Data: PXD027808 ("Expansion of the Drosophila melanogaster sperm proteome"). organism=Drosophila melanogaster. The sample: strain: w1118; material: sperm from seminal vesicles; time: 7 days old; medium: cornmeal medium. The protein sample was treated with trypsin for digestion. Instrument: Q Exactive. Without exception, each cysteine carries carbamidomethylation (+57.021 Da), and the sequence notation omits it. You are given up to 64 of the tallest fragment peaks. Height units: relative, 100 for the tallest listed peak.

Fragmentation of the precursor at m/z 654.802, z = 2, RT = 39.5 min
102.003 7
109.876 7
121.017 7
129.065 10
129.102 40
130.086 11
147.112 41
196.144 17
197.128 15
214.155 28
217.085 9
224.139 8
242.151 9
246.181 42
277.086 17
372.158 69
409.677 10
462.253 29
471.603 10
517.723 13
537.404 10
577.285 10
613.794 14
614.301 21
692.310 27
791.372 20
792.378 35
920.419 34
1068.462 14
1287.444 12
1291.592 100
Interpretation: QIM(ox)EVDDSEVK
Assignment confidence: very strong
Next best: none
Modified residues: oxidation on M3
Formula: C53H89N13O23S
Calculated monoisotopic mass: 1307.5915 Da
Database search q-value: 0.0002
Protein: Cilia- and flagella-associated protein 43 (Dmel\CG17687, Q9VU57)
Protein positions: 984-994
Protein's organism: Drosophila melanogaster
Fragment matches:
129.102,y1-H2O+
130.086,y1-NH3+
147.112,y1+
214.155,a2+
224.139,b2-H2O+
242.151,b2+
246.181,y2+
277.086,int. M(ox)E
372.158,b3-NH3+
462.253,y4+
577.285,y5+
692.310,y6+
791.372,y7+
920.419,y8+